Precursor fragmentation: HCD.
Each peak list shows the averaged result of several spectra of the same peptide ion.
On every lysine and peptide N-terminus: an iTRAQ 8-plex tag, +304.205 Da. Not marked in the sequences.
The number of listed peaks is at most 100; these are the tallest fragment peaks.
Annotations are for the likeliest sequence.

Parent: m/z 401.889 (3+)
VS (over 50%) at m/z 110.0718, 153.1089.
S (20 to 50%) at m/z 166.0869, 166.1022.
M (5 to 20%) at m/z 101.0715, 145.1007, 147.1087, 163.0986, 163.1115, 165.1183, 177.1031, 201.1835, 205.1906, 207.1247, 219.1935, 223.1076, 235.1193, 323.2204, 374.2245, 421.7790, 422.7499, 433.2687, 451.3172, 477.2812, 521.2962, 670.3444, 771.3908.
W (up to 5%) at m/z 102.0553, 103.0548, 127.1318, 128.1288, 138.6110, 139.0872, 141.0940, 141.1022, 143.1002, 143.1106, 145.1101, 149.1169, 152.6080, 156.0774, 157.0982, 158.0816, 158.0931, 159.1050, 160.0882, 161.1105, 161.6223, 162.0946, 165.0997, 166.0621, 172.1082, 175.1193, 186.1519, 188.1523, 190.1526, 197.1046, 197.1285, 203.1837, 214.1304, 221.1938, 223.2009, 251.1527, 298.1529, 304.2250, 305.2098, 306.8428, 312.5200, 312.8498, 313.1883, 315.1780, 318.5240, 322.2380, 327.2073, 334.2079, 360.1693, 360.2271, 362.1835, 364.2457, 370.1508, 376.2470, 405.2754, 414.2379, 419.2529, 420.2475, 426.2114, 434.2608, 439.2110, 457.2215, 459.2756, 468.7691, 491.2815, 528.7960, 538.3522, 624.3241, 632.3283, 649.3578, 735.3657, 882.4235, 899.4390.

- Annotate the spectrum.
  [(166.0869, "y1"), (223.1076, "y2"), (360.1693, "y3"), (457.2215, "y4"), (670.3444, "y6"), (771.3908, "y7"), (433.2687, "b1"), (374.2245, "b4^2+"), (422.7499, "b5^2+"), (491.2815, "b6^2+"), (439.2110, "y4-18"), (414.2379, "b5-17^2+"), (405.2754, "a1"), (315.1780, "int. TGR"), (101.0715, "immonium Q"), (110.0718, "immonium H"), (305.2098, "intact tag")]

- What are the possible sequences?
  QTGRPHGF
Estimated confidence: confident, 99%

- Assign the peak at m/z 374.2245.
  m/z 374.2245, ion b4^2+, the first 4 residues (QTGR), charge 2+.

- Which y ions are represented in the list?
  y1, y2, y3, y4, y6 and y7.

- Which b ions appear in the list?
  b1, b4, b5 and b6.